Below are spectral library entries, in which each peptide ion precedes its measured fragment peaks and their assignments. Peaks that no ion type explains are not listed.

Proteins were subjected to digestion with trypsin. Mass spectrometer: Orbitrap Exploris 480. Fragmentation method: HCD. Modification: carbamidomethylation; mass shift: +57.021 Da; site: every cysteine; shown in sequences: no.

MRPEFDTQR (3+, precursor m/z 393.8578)
101.071 61 imm. Q
102.055 47 imm. E
104.053 253 imm. M
120.081 999 imm. F
158.093 46 y(1)-NH3
175.119 250 y(1)
199.108 87 int(PE-CO)
202.616 49 y(3)^2
209.091 51 int(PE-H2O)
227.102 85 int(PE)
254.162 105 int(RP)
263.102 39 int(FD)
271.122 320 b(2)-NH3
286.151 99 y(2)-NH3
288.149 225 b(2)
303.177 199 y(2)
404.225 547 y(3)
486.251 120 a(4)
489.198 49 int(PEFD)
501.242 166 y(4)-H2O
514.244 649 b(4)
519.252 518 y(4)
524.762 162 y(8)^2
633.316 40 a(5)
648.314 46 y(5)-H2O
661.316 66 b(5)
666.319 97 y(5)
776.342 88 b(6)
777.350 90 y(6)-H2O
ID confidence: 99%